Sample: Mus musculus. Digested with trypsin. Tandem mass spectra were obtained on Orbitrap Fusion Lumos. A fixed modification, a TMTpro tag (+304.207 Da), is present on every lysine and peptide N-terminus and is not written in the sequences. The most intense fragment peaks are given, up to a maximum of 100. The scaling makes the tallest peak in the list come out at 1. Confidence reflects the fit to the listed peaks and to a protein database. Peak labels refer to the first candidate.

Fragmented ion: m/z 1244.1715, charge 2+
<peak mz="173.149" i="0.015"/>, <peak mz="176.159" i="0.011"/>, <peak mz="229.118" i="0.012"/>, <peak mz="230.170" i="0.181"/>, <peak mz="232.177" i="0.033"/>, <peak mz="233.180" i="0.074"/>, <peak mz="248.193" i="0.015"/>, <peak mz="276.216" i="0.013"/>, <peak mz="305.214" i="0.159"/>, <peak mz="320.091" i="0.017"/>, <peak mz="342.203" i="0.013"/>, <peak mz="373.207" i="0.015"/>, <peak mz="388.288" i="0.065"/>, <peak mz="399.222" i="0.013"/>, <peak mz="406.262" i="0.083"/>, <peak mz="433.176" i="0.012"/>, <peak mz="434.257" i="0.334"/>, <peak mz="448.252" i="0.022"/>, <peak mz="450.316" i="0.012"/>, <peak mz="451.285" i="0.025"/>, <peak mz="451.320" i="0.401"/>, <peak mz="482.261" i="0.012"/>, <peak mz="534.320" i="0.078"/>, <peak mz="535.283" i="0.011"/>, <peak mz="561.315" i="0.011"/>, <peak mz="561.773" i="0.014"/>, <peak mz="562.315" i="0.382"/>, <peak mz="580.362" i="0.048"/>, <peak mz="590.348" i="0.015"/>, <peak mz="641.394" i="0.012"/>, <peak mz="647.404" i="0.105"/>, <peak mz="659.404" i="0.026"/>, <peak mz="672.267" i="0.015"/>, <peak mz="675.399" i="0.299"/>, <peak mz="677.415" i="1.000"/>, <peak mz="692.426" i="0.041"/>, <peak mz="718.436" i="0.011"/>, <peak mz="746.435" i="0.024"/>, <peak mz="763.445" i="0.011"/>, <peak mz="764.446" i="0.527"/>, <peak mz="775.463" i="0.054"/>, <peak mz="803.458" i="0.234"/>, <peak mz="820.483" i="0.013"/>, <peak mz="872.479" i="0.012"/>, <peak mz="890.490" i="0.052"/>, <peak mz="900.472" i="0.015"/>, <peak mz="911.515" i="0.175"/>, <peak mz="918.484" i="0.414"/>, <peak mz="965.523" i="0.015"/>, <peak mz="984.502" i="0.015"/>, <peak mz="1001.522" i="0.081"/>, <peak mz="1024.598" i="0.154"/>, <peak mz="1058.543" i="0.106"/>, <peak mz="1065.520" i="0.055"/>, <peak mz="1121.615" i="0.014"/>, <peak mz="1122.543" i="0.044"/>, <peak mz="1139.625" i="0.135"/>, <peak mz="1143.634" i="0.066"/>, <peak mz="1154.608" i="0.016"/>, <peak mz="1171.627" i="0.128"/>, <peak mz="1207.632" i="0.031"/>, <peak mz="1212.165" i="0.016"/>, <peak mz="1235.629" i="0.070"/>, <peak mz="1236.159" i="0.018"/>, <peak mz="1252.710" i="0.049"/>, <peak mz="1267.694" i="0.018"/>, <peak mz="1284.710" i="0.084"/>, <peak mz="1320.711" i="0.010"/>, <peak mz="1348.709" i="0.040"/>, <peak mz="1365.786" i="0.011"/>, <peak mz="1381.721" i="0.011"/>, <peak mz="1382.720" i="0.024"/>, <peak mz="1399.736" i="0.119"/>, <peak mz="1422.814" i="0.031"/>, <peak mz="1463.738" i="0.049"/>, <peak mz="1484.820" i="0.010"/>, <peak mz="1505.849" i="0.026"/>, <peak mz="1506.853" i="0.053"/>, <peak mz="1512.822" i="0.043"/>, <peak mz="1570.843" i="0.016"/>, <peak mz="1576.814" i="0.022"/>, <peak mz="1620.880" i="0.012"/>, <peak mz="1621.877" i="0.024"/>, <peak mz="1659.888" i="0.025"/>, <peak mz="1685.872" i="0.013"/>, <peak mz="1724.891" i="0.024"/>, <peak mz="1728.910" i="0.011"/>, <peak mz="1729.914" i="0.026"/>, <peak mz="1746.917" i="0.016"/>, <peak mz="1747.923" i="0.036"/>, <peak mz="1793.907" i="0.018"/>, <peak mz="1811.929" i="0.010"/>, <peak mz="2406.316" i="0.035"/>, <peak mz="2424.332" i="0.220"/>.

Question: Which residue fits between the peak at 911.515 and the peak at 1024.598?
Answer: The gap is 113.083, which matches leucine or isoleucine (L/I), residue mass 113.084.

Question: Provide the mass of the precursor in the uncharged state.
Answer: Using (m/z − 1.00728) × 2, the mass is 2486.328 Da.

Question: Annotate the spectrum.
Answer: y3 = 677.42; y4 = 764.45; b5 = 918.48; y1 = 451.32; b2 = 562.32; b1 = 434.26; b3 = 675.40; b4 = 803.46; y5 = 911.52; cleaved tag = 305.21; y6 = 1024.60; y7 = 1139.63; b8-64 = 1171.63; b10-64 = 1399.74; b7-64 = 1058.54; a3 = 647.40; b9-64 = 1284.71; a1 = 406.26; b6-64 = 1001.52; a2 = 534.32; b8 = 1235.63; b6 = 1065.52; a4 = 775.46; a5 = 890.49; b10 = 1463.74; y8 = 1252.71; y2 = 580.36; b7 = 1122.54; b11-64 = 1512.82; b9 = 1348.71; y10 = 1422.81; a8 = 1207.63; y11-64 = 1505.85; y3-18 = 659.40; b12-64 = 1659.89; y4-18 = 746.44; b11 = 1576.81; b13-17 = 1793.91; DM[Oxidation]G internal = 320.09; precursor-64(2+) = 1212.17; b13-64 = 1746.92; b5-18 = 900.47; y7-18 = 1121.62; LID internal = 342.20; GLID internal = 399.22; ID internal = 229.12; y12-64 = 1620.88; DM[Oxidation]GL internal = 433.18; y9 = 1365.79; a9 = 1320.71

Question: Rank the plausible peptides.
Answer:
1) EQLQDM[Oxidation]GLIDLFSPEK: near certain

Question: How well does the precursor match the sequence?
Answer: Theoretical m/z = 1244.1685, thus error = +2.4 ppm.

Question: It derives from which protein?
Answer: Antithrombin-III (Serpinc1, P32261), residues 366 to 381.